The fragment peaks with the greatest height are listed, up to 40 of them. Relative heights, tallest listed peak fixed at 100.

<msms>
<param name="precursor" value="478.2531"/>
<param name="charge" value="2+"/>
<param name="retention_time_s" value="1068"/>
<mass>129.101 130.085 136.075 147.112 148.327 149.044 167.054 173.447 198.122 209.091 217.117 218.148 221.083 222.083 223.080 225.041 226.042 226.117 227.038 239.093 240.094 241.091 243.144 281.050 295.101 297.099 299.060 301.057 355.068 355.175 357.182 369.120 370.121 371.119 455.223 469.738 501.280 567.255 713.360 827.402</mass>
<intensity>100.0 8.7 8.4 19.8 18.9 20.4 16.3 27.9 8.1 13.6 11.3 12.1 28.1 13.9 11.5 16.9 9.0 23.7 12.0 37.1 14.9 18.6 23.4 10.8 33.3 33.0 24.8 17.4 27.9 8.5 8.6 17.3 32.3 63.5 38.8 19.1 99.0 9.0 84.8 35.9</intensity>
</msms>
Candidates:
1. KNPDPWAK, probability 0.99
Modifications: none; Intensity explained: 47%; Backbone bonds with an ion: 5 of 7; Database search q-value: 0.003; Protein's organism: Homo sapiens; Peptide ends: one end was not made by the enzyme; Residues the ladder does not order: P3-D4, P5-W6
Explained peaks: 129.101: y1-H2O, 130.085: y1-NH3, 147.112: y1, 218.148: y2, 226.117: b2-NH3, 243.144: b2, 355.175: internal-PWA, 357.182: y6^2+, 455.223: b4, 469.738: parent-NH3^2+, 501.280: y4, 567.255: internal-PDPWA, 713.360: y6, 827.402: y7

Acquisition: Conditions of this sample: organism: Homo sapiens; material: purified holo-transferrin coupled to thiorhodamine singlet oxygen generator; biocytin-hydrazide: none; method: nanoLC reversed phase C18, Orbitrap Fusion Lumos, data-dependent acquisition. Digestion enzyme: trypsin. Fragmentation type: HCD.